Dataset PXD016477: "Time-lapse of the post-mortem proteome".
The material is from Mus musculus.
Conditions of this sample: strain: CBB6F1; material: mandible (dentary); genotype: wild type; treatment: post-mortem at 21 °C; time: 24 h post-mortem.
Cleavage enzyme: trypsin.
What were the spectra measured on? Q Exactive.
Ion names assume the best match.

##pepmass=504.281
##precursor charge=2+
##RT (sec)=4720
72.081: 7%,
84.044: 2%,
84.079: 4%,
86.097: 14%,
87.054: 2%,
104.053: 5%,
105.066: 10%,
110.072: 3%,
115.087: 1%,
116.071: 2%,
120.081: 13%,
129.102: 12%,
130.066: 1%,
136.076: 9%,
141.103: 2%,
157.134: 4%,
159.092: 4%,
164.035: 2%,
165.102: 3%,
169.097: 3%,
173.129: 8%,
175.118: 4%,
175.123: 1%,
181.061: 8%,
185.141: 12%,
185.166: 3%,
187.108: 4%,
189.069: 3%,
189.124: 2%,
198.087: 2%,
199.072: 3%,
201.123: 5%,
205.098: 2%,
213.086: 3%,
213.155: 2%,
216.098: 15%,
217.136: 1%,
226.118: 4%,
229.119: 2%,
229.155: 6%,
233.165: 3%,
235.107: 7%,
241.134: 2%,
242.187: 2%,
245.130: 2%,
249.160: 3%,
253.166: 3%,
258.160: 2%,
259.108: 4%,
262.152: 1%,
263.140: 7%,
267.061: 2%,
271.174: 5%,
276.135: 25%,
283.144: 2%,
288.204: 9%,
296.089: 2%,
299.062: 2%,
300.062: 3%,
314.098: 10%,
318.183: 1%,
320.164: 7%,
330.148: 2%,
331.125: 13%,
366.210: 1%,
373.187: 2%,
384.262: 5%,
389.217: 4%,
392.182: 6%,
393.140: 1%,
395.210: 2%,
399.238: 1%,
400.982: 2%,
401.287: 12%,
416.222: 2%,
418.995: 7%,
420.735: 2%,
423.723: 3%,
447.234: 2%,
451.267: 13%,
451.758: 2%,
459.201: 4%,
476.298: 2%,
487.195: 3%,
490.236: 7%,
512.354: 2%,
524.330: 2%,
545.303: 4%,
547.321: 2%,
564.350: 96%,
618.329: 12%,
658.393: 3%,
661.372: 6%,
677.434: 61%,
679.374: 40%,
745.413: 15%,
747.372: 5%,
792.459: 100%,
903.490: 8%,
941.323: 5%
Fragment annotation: 288.204 is y2 +RL; 401.287 is y3 +L; 564.350 is y4 +Y; 677.434 is y5 +I; 792.459 is y6 +D; 216.098 is b2 +SQ; 331.125 is b3 +D; 271.174 is y2-NH3; 384.262 is y3-NH3; 547.321 is y4-NH3; 903.490 is y7-NH3; 451.758 is y7-H2O 2+; 198.087 is b2-H2O; 199.072 is b2-NH3; 314.098 is b3-NH3; 201.123 is DI-CO internal; 229.119 is DI internal; 392.182 is DIY internal; 84.044 is imm. Q-NH3; 86.097 is imm. L/I; 136.076 is imm. Y
Leading candidate: SQDIYLRL (prob. 99%)
Matched intensity: 51%
Bond coverage: 5 of 7
From protein: Large ribosomal subunit protein eL18 (Rpl18, P35980)
Position in protein: 20-27
Species: Mus musculus
Precursor neutral mass: 1006.547 Da
Peptide ends: one end was not made by the enzyme
Order not shown by the fragments: S1-Q2, R7-L8